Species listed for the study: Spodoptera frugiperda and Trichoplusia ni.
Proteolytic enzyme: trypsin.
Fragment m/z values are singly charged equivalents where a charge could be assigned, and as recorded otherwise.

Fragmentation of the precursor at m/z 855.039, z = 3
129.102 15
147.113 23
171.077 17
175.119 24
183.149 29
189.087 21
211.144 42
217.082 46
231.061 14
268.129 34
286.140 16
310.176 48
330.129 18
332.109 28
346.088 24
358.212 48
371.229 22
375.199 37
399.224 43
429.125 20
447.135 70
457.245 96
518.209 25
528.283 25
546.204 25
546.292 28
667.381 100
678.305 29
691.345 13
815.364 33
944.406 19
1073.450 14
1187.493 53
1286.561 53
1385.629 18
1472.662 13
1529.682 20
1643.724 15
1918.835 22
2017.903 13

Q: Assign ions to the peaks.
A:
* 175.119 = y1 +R
* 375.199 = y3 +AE
* 678.305 = y6 +STD
* 815.364 = y7 +H
* 944.406 = y8 +E
* 1073.450 = y9 +E
* 1187.493 = y10 +N
* 1286.561 = y11 +V
* 1385.629 = y12 +V
* 1472.662 = y13 +S
* 1529.682 = y14 +G
* 1643.724 = y15 +N
* 1918.835 = y18 +SST
* 2017.903 = y19 +V
* 217.082 = b2 +TD
* 332.109 = b3 +D
* 447.135 = b4 +D
* 546.204 = b5 +V
* 429.125 = b4-H2O
* 189.087 = a2
* 518.209 = a5
* 231.061 = internal DD
* 330.129 = internal DDV
* 346.088 = internal DDD

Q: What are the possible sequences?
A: TDDDVVSSTNGSVVNEEHSTDAER - 99%